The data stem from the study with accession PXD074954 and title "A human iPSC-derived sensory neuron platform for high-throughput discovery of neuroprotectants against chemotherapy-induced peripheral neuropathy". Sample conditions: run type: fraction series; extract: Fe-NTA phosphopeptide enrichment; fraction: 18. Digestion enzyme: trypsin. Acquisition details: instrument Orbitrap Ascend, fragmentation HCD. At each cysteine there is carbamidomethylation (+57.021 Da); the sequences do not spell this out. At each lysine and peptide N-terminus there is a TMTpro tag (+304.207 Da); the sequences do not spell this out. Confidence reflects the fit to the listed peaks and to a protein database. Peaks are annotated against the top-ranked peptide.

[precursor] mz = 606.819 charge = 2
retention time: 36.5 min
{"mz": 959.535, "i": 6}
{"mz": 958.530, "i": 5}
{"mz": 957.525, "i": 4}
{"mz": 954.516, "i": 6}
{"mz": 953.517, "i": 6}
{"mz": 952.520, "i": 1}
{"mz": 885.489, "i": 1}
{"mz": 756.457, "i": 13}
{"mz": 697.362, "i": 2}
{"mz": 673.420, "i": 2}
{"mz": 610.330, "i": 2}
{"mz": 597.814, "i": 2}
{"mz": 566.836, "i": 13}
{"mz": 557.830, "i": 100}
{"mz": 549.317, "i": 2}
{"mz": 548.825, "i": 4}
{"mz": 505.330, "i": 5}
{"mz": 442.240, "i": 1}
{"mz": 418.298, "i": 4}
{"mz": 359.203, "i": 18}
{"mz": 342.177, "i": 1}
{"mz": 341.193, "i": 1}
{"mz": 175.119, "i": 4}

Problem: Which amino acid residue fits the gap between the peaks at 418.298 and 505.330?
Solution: The spacing comes out at 87.032. That corresponds to serine (S), residue mass 87.032.

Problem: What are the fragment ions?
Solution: y1 at 175.119, y3-H2O at 341.193, y3-NH3 at 342.177, y3 at 359.203, b1 at 418.298, y4-H3PO4 at 442.240, b2 at 505.330, parent-H3PO4^2 at 557.830, parent-H2O^2 at 597.814, y6-H3PO4 at 610.330, b4 at 673.420, y7-H3PO4 at 697.362, b5-H3PO4 at 756.457

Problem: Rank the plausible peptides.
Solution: LSPAT(+79.97)PSR - 99%

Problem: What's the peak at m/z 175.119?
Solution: Ion y1 is the peak at m/z 175.119: the last residue (R), charge 1+.

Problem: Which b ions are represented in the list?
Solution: b1, b2 and b4.

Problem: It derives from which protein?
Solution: ATPase MORC2 (MORC2, Q9Y6X9), residues 729 to 736.